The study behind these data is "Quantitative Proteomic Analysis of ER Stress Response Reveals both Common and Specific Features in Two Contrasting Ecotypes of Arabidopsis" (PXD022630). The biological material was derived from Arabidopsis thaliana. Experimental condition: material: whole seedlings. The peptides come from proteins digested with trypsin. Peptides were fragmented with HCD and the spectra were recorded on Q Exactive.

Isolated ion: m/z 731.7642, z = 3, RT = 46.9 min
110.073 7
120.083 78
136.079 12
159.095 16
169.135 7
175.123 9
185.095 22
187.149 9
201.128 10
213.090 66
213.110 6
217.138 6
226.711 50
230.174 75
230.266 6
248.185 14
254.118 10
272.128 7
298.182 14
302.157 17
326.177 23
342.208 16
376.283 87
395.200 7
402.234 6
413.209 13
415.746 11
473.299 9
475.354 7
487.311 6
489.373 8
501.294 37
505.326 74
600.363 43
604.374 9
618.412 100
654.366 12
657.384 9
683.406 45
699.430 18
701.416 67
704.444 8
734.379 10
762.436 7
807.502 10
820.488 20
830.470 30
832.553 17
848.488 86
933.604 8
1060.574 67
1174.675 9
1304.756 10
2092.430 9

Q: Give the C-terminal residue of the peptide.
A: Lysine, K.

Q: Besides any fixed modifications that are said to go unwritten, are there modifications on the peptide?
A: Yes. Modification entry: a TMT 6/10/11-plex tag on the N-terminus and a TMT 6/10/11-plex tag on K16.

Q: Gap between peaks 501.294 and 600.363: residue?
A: A residue mass of 99.068, that of valine (V), matches the observed gap of 99.069.

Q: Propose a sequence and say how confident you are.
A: [TMT6plex]-DGVVTFPDISTTILEK[TMT6plex]
Confidence: 99%

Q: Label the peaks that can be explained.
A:
376.283  y1
505.326  y2
618.412  y3
832.553  y5
933.604  y6
402.234  b2
501.294  b3
600.363  b4
701.416  b5
848.488  b6
1060.574  b8
487.311  y2-H2O
683.406  b5-H2O
830.470  b6-H2O
473.299  a3
820.488  a6
185.095  int(PD-CO)
201.128  int(VT)
213.090  int(PD)
326.177  int(PDI)
413.209  int(PDIS)
120.083  imm(F)
230.174  tag ion

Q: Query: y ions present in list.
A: y1, y2, y3, y5 and y6.

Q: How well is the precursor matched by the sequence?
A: The deviation from the calculated m/z of 731.7521 is +16.5 ppm.

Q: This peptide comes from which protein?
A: Elongin-C (MNC17.5, Q9FIG0), residues 43 to 58.